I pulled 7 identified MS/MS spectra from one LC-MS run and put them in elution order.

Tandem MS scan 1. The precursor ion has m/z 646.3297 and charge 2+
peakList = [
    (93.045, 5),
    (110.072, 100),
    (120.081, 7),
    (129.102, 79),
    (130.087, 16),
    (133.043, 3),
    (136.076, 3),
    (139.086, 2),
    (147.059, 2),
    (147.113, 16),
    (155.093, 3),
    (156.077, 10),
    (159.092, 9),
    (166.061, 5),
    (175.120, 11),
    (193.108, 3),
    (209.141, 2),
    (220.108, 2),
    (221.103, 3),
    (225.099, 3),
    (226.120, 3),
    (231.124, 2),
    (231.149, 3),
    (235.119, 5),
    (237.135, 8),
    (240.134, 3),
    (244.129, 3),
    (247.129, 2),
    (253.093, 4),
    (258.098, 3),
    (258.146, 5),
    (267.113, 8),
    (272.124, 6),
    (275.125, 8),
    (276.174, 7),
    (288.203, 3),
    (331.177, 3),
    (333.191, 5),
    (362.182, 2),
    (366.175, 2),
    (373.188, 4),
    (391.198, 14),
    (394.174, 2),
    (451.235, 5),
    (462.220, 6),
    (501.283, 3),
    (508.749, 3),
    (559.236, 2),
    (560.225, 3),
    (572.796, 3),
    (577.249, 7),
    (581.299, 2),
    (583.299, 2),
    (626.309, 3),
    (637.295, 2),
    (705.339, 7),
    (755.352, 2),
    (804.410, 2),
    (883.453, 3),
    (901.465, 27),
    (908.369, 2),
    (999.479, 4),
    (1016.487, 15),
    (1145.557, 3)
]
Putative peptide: FKDPVKDGEEK
Conf.: 99%
Other candidates: none close
What each peak is: 120.08 = Imm-F | 129.10 = y1-H2O | 130.09 = y1-NH3 | 147.11 = y1 | 258.15 = y2-H2O | 276.17 = b2 | 373.19 = b3-H2O | 391.20 = b3 | 451.24 = y8 2+ | 462.22 = y4 | 559.24 = y5-H2O | 560.23 = y5-NH3 | 572.80 = y10 2+ | 577.25 = y5 | 705.34 = y6 | 804.41 = y7 | 883.45 = y8-H2O | 901.47 = y8 | 999.48 = b9-NH3 | 1145.56 = b10

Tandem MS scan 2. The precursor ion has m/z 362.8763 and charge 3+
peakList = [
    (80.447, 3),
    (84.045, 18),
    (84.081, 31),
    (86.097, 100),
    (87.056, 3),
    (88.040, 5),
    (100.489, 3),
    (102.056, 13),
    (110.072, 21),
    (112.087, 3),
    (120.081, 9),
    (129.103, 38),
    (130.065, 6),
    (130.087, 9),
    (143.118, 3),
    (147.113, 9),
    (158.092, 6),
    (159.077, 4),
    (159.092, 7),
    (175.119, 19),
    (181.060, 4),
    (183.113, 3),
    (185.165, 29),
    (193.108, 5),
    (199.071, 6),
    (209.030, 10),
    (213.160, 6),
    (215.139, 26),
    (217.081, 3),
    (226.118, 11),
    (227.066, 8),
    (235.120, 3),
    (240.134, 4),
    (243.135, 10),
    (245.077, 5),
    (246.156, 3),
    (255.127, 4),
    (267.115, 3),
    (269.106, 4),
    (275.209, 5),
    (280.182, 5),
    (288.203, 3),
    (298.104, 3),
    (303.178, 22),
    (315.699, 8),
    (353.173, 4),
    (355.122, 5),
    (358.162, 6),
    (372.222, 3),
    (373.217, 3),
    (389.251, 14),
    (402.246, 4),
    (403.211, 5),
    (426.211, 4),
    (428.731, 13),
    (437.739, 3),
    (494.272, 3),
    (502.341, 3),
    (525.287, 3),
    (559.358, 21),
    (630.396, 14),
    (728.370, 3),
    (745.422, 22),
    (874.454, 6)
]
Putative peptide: VLEDAGLNKK
Conf.: 99%
Other candidates: none close
What each peak is: 84.05 = Imm-E-H2O | 84.08 = Imm-K-NH3 | 86.10 = Imm-L/I | 87.06 = Imm-N | 88.04 = Imm-D | 102.06 = Imm-E | 129.10 = y1-H2O | 130.09 = y1-NH3 | 147.11 = y1 | 185.17 = a2 | 213.16 = b2 | 215.14 = int. LE-CO | 217.08 = int. ED-CO | 227.07 = int. ED-H2O | 243.14 = int. LE | 245.08 = int. ED | 275.21 = y2 | 280.18 = y5 2+ | 315.70 = y6 2+ | 358.16 = int. LED | 372.22 = y3-NH3 | 373.22 = y7 2+ | 389.25 = y3 | 428.73 = y8-H2O 2+ | 437.74 = y8 2+ | 494.27 = y9 2+ | 502.34 = y4 | 559.36 = y5 | 630.40 = y6 | 745.42 = y7 | 874.45 = y8

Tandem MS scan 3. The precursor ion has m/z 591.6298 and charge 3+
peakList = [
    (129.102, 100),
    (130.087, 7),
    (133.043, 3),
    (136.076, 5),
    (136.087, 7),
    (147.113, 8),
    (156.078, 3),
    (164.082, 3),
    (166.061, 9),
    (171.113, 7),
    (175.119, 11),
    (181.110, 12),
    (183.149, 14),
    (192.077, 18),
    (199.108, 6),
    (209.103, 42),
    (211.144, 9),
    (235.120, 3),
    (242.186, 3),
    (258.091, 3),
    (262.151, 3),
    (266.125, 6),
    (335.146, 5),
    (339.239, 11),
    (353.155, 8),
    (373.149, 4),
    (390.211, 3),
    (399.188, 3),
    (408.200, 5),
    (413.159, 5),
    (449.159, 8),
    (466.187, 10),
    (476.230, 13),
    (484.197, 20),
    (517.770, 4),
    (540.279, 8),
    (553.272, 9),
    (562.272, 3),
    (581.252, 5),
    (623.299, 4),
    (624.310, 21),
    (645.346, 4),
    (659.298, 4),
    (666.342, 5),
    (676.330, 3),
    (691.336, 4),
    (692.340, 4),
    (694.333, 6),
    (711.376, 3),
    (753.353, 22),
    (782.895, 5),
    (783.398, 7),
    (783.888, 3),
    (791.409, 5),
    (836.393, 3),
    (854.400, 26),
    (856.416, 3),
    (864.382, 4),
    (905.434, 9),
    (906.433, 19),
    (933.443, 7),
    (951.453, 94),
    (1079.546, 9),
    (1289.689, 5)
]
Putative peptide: AHGSMPIKPTEAYQSR
Conf.: 99%
Other candidates: none close
What each peak is: 136.08 = Imm-Y | 171.11 = int. PT-CO | 175.12 = y1 | 181.11 = a2 | 183.15 = int. PI-CO | 199.11 = int. PT | 209.10 = b2 | 211.14 = int. PI | 242.19 = int. IK | 262.15 = y2 | 266.13 = b3 | 335.15 = b4-H2O | 339.24 = int. PIK | 353.16 = b4 | 390.21 = y3 | 399.19 = int. PTEA | 413.16 = int. HGSM | 466.19 = b5-H2O | 476.23 = y8 2+ | 484.20 = b5 | 540.28 = y9 2+ | 553.27 = y4 | 581.25 = b6 | 624.31 = y5 | 645.35 = y11 2+ | 666.34 = a7 | 676.33 = b7-H2O | 692.34 = b13 2+ | 694.33 = b7 | 753.35 = y6 | 782.90 = y14 2+ | 783.40 = y14 2+ iso1 | 836.39 = y7-H2O | 854.40 = y7 | 933.44 = y8-H2O | 951.45 = y8 | 1079.55 = y9 | 1289.69 = y11

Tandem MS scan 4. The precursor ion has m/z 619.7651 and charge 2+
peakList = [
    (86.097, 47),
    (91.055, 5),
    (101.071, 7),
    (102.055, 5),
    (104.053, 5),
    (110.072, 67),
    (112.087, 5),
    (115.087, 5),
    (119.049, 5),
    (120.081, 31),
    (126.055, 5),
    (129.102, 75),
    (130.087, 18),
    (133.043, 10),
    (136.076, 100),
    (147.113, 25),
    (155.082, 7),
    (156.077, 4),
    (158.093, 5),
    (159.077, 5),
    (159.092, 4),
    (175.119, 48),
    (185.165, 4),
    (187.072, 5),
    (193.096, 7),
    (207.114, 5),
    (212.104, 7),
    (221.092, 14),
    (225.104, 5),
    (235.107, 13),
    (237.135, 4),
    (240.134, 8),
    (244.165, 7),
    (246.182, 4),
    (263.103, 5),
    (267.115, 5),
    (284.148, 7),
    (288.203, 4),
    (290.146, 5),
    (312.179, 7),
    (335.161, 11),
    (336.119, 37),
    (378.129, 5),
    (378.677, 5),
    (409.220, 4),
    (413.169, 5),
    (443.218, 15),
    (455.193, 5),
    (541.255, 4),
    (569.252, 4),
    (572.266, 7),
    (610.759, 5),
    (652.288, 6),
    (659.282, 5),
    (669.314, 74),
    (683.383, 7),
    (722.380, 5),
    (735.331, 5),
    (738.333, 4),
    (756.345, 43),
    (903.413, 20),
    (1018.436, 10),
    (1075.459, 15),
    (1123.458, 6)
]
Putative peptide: YGDFSPEMHR
Conf.: 99%
Other candidates: none close
What each peak is: 102.06 = Imm-E | 104.05 = Imm-M | 110.07 = Imm-H | 112.09 = Imm-R-NH3 | 120.08 = Imm-F | 136.08 = Imm-Y | 158.09 = y1-NH3 | 175.12 = y1 | 193.10 = a2 | 207.11 = int. FS-CO | 221.09 = b2 | 235.11 = int. FS | 263.10 = int. DF | 312.18 = y2 | 335.16 = y5 2+ | 336.12 = b3 | 378.68 = y6 2+ | 443.22 = y3 | 572.27 = y4 | 610.76 = prec-H2O 2+ | 652.29 = y5-NH3 | 669.31 = y5 | 738.33 = y6-H2O | 756.35 = y6 | 903.41 = y7 | 1018.44 = y8 | 1075.46 = y9

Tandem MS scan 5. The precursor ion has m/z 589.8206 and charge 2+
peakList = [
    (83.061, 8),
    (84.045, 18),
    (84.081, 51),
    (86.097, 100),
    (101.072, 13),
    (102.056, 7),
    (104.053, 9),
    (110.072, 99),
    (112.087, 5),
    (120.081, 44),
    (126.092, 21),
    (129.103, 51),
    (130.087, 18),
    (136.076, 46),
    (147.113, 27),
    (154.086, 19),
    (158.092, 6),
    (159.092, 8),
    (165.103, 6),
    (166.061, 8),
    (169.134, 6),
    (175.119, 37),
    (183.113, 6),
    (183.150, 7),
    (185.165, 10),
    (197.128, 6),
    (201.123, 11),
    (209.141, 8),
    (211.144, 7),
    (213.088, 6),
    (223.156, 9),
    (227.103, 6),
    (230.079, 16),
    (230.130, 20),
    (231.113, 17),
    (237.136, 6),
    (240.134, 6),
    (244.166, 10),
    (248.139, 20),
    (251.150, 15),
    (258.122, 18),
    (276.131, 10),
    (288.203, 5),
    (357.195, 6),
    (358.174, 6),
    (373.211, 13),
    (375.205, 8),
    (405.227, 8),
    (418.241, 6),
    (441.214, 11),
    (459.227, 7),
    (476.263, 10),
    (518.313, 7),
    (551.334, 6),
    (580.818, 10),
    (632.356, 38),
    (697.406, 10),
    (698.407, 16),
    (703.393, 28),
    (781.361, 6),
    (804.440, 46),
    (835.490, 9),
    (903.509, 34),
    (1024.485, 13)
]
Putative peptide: QFVTAGVMAVR
Conf.: 99%
Other candidates: none close
What each peak is: 84.05 = Imm-Q-NH3 | 101.07 = a1 | 104.05 = Imm-M | 112.09 = Imm-R-NH3 | 120.08 = Imm-F | 158.09 = y1-NH3 | 175.12 = y1 | 248.14 = a2 | 258.12 = b2-H2O | 357.20 = b3-H2O | 358.17 = b3-NH3 | 375.21 = b3 | 459.23 = b4-NH3 | 476.26 = y4 | 580.82 = prec-H2O 2+ | 632.36 = y6 | 703.39 = y7 | 804.44 = y8 | 903.51 = y9

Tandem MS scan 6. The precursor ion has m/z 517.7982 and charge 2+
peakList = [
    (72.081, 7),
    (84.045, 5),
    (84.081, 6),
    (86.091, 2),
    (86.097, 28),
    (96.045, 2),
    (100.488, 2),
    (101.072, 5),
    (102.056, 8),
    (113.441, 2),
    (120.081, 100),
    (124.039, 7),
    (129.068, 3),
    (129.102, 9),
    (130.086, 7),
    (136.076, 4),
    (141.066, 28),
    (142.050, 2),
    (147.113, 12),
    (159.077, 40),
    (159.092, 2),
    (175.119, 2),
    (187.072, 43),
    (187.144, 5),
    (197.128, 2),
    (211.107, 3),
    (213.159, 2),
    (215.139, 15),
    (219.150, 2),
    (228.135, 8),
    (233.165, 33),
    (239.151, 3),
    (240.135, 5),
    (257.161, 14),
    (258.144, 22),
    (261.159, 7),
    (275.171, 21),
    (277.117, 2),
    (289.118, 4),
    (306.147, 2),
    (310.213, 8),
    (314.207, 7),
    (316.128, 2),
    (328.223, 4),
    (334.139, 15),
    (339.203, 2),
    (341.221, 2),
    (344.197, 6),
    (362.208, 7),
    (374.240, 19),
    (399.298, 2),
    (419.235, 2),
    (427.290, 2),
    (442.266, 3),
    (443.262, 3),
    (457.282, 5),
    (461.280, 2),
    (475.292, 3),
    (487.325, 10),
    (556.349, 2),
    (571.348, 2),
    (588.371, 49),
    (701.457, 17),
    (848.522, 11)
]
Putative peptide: GEFITLVQK
Conf.: 99%
Other candidates: none close
What each peak is: 72.08 = Imm-V | 84.05 = Imm-E-H2O | 84.08 = Imm-K-NH3 | 86.10 = Imm-L/I | 101.07 = Imm-Q | 102.06 = Imm-E | 120.08 = Imm-F | 129.10 = y1-H2O | 130.09 = y1-NH3 | 147.11 = y1 | 159.08 = a2 | 187.07 = b2 | 187.14 = int. IT-CO | 197.13 = int. IT-H2O | 213.16 = int. LV | 215.14 = int. IT | 228.14 = int. VQ | 233.17 = int. FI-CO | 257.16 = y2-H2O | 258.14 = y2-NH3 | 261.16 = int. FI | 275.17 = y2 | 277.12 = int. EF | 306.15 = a3 | 310.21 = int. ITL-H2O | 314.21 = int. TLV | 316.13 = b3-H2O | 328.22 = int. ITL | 334.14 = b3 | 341.22 = int. LVQ | 344.20 = int. FIT-H2O | 362.21 = int. FIT | 374.24 = y3 | 427.29 = int. ITLV | 442.27 = int. TLVQ | 475.29 = int. FITL | 487.33 = y4 | 571.35 = y5-NH3 | 588.37 = y5 | 701.46 = y6 | 848.52 = y7

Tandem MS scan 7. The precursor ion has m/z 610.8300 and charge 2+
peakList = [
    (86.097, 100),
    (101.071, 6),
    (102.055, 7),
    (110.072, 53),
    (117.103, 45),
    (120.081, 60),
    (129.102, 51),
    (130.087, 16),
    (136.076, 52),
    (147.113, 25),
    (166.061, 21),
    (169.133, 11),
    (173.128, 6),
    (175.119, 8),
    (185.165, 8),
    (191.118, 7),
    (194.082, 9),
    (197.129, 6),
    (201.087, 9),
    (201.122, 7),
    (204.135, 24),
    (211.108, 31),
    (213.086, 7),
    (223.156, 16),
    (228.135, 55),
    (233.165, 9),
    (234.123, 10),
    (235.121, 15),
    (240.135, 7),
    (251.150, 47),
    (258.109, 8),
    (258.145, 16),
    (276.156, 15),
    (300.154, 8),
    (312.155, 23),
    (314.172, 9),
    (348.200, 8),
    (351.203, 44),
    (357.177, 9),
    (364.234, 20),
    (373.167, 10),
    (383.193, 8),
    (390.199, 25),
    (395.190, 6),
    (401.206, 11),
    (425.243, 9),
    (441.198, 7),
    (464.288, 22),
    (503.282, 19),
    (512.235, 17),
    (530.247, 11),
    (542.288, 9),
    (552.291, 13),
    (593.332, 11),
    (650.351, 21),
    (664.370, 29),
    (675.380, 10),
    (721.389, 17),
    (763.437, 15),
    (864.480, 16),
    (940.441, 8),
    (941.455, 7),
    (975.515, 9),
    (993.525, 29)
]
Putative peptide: VQETVAEIFGK
Conf.: 99%
Other candidates: none close
What each peak is: 86.10 = Imm-L/I | 101.07 = Imm-Q | 102.06 = Imm-E | 120.08 = Imm-F | 129.10 = y1-H2O | 130.09 = y1-NH3 | 147.11 = y1 | 173.13 = int. TV-CO | 201.09 = int. AE | 201.12 = int. TV | 204.14 = y2 | 211.11 = b2-NH3 | 228.14 = b2 | 258.11 = int. QE | 300.15 = int. VAE | 314.17 = int. AEI | 351.20 = y3 | 357.18 = b3 | 401.21 = int. ETVA | 441.20 = b4-NH3 | 464.29 = y4 | 552.29 = y10-H2O 2+ | 593.33 = y5 | 664.37 = y6 | 763.44 = y7 | 864.48 = y8 | 975.52 = y9-H2O | 993.53 = y9

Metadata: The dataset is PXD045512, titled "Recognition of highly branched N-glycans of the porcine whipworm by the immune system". The sample originates from Trichuris suis. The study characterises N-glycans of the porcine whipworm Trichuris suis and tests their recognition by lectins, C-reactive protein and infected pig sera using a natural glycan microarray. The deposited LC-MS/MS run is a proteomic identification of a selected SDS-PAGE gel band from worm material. The sample was digested using trypsin. Instrument = Q Exactive.